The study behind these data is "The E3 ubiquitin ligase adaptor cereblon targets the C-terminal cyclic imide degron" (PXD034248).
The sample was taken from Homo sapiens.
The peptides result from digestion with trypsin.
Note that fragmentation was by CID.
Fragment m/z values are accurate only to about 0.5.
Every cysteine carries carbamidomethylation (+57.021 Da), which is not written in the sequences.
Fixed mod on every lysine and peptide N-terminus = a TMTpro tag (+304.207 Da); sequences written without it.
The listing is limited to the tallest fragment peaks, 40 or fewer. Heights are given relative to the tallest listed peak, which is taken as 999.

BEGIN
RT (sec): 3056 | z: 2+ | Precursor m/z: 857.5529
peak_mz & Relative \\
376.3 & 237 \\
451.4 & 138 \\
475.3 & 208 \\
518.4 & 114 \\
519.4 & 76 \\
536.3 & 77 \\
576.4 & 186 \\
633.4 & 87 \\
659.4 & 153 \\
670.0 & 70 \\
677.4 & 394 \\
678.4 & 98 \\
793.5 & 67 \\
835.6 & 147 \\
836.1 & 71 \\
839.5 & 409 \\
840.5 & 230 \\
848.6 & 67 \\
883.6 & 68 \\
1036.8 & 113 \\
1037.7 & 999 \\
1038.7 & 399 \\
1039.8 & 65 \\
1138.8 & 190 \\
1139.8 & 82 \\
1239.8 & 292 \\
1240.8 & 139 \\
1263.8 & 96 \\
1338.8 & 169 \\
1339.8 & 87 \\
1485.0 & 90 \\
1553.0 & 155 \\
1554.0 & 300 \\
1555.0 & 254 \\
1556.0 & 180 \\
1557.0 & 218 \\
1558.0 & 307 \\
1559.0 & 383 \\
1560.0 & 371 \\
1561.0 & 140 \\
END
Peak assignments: 451.4 y1 +K, 883.6 y2 +K, 1037.7 y4 +PG, 1138.8 y5 +T, 1239.8 y6 +T, 1338.8 y7 +V, 670.0 y7 2+, 376.3 b1 +A, 475.3 b2 +V, 576.4 b3 +T, 677.4 b4 +T, 1263.8 b7 +PGK, 659.4 b4-H2O, 848.6 prec-H2O 2+, 678.4 b4 M+1, 1038.7 y4 M+1, 1139.8 y5 M+1, 1240.8 y6 M+1, 1339.8 y7 M+1
Call: AVTTPGKK - confident, 99%
Modified residues: only the fixed ones
Calculated mass: 1713.0970 Da
Error: -3.4 ppm
Protein: Nucleolin (NCL, P19338)
Location: 103-110
Taxon: Homo sapiens
Measured neutral mass: 1713.091 Da
Residues the ladder does not order: P5-G6